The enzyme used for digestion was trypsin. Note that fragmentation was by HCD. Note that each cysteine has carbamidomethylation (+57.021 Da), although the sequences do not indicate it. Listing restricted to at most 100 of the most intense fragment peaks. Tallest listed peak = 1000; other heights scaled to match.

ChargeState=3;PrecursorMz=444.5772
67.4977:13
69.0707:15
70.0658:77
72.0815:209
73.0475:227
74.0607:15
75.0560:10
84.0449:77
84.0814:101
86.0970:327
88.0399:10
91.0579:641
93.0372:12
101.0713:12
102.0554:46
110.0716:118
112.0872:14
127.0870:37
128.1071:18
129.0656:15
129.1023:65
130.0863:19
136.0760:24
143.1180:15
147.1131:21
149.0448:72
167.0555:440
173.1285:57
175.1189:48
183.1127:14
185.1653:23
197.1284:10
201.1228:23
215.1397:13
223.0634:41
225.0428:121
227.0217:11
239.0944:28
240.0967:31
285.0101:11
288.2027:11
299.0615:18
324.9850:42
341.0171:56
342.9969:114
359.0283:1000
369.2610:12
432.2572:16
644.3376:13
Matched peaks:
175.1189 → y1 +R
432.2572 → y3 +KE
644.3376 → y5 +PD
201.1228 → b2 +VT
183.1127 → b2-H2O
173.1285 → a2
70.0658 → P immonium
72.0815 → V immonium
74.0607 → T immonium
84.0449 → E-H2O immonium
84.0814 → K-NH3 immonium
86.0970 → L/I immonium
88.0399 → D immonium
102.0554 → E immonium
112.0872 → R-NH3 immonium
Shortlist: {"VTVISTSPDKER": 0.90}
Calculated mass: 1330.7092 Da; Matched intensity: 24%; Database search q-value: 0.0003; Precursor neutral mass: 1330.710 Da; Order not shown by the fragments: V1-T2, V3-S7, P8-D9, K10-E11